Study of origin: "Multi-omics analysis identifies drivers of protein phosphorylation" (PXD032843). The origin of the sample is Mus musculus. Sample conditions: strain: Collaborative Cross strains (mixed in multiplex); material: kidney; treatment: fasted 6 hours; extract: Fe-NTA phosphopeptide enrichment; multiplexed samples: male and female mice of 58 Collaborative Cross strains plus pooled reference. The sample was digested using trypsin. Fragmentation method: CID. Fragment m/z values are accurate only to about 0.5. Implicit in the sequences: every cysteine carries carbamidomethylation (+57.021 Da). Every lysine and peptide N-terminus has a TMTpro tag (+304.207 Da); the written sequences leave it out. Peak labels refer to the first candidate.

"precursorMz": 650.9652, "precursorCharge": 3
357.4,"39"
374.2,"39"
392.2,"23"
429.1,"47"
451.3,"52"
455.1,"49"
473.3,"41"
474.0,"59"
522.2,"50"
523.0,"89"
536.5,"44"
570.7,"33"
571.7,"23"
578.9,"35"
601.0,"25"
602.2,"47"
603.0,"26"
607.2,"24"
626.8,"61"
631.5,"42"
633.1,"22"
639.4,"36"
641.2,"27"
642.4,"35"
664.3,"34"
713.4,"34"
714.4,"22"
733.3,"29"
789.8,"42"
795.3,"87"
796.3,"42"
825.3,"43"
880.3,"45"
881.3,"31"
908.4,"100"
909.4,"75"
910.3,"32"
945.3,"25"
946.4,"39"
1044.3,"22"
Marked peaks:
908.4	b5+
795.3	b4+
522.2	y8++
880.3	y7+
536.5	b6++
825.3	b11++
796.3	b4+ iso1
789.8	b10++
357.4	y6++
374.2	y3+
578.9	y9++
664.3	b3+
713.4	y6+
570.7	b7-H3PO4++
881.3	y7+ iso1
392.2	a1+
Proposed sequence: DEDMLYS(+79.97)PELAQR, 99%
Modified residues: phosphorylation on S7
Monoisotopic mass: 1949.8766 Da
Mass error: -1.5 ppm
Bonds covered: 7 of 12
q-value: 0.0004
From protein: WW domain-binding protein 11 (Wbp11, Q923D5)
Location: 231-243
Taxon: Mus musculus
Observed mass: 1949.874 Da
Order not shown by the fragments: D1-D3, P8-L10, Q12-R13